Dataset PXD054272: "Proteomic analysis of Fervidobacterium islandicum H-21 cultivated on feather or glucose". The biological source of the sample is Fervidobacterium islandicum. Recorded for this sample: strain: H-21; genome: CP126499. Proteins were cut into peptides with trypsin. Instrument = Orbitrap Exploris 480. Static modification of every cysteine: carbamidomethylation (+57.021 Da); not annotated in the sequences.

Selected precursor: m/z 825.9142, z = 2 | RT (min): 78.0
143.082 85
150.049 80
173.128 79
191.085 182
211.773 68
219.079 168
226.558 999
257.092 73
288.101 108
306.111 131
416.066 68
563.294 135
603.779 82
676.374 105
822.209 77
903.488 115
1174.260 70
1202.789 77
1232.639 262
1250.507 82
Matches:
- SMSLGGSGAQVLMDAVK [good]
Calculated mass: 1649.8117 Da
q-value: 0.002
Protein's organism: Fervidobacterium islandicum
Order not shown by the fragments: S1-M2, G5-A9, Q10-V11, M13-K17
Annotation:
143.082 85 none
150.049 80 none
173.128 79 none
191.085 182 a2
211.773 68 none
219.079 168 b2
226.558 999 none
257.092 73 none
288.101 108 b3-H2O
306.111 131 b3
416.066 68 none
563.294 135 y5
603.779 82 none
676.374 105 y6
822.209 77 none
903.488 115 y8
1174.260 70 none
1202.789 77 none
1232.639 262 y13
1250.507 82 none